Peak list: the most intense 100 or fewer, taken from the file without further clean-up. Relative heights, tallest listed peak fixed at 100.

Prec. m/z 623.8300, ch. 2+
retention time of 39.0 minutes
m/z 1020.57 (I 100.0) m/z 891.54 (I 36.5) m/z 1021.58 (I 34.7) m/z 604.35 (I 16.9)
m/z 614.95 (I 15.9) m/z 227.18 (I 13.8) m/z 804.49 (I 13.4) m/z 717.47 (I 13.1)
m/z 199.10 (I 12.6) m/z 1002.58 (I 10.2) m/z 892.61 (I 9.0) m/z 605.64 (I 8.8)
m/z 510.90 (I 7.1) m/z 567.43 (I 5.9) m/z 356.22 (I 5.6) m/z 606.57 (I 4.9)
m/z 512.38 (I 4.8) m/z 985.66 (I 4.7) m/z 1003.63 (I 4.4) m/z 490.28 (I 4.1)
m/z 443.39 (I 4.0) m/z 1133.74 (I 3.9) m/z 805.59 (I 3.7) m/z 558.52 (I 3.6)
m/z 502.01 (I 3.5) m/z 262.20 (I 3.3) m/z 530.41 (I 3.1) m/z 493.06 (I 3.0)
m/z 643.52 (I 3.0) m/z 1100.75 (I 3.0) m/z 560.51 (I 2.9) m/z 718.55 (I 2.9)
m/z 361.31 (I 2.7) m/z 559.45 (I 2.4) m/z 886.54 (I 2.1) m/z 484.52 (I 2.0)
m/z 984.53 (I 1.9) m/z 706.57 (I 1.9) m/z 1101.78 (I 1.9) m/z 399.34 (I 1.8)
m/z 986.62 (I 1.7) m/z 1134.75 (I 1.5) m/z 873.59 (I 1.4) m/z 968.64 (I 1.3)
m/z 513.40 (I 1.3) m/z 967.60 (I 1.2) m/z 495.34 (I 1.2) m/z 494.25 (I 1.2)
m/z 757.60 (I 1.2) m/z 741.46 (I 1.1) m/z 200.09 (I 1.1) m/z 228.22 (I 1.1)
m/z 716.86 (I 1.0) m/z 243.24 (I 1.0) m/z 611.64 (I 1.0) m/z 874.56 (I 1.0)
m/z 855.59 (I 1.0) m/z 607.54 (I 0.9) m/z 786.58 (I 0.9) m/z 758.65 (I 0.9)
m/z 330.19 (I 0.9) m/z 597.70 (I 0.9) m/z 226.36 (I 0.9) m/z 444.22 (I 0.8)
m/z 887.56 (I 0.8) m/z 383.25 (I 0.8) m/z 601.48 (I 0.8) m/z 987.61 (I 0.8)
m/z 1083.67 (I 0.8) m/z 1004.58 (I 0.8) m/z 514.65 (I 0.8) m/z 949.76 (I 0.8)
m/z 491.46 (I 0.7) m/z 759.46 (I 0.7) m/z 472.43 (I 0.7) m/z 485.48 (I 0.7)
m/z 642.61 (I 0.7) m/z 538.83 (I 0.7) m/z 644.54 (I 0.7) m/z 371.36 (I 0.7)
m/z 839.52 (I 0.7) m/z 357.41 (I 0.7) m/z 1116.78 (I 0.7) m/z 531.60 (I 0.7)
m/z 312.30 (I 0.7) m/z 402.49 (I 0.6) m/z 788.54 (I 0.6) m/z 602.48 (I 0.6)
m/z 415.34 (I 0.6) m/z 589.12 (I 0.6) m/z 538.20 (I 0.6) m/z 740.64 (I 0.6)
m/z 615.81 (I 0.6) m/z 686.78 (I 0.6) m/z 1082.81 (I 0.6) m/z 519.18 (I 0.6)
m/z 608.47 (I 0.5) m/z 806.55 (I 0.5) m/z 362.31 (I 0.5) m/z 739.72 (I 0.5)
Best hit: IIESSLNEVDK
Confidence in the match: firm, 99%
Modified residues: none
Formula: C53H91N13O21
Monoisotopic mass: 1245.6452 Da
Intensity explained: 78%
Bond coverage: 10 of 10
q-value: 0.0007
Taxon: Clostridioides difficile
Measured neutral mass: 1245.645 Da
Order not shown by the fragments: none
Explained peaks:
- b2, 227.18
- y2, 262.20
- b3, 356.22
- b3 13C, 357.41
- y3, 361.31
- y3 13C, 362.31
- b4, 443.39
- b4 13C, 444.22
- y4, 490.28
- y4 13C, 491.46
- y9^2, 510.90
- b5-18, 512.38
- b5-18 13C, 513.40
- b5, 530.41
- b5 13C, 531.60
- y10^2, 567.43
- y5, 604.35
- prec-18^2, 614.95
- b6, 643.52
- b6 13C, 644.54
- y6, 717.47
- y6 13C, 718.55
- y7, 804.49
- y7 13C, 805.59
- b8, 886.54
- b8 13C, 887.56
- y8, 891.54
- y8 13C, 892.61
- b9, 985.66
- b9 13C, 986.62
- y9-18, 1002.58
- y9, 1020.57
- y9 13C, 1021.58
- b10, 1100.75
- b10 13C, 1101.78
- y10, 1133.74
- y10 13C, 1134.75

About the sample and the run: The biological source of the sample is Clostridioides difficile 050-P50-2011. Recorded for this sample: material: cells (cytoplasmic proteome); genotype: wild type; treatment: high iron; dose: 15 µM iron; time: exponential growth phase; medium: Clostridium difficile minimal medium (CDMM). Proteolytic enzyme: trypsin. The peptide ions were fragmented by CID; the mass spectrometer was LTQ Orbitrap Elite. The fragment scans are low resolution (about ±0.5 m/z).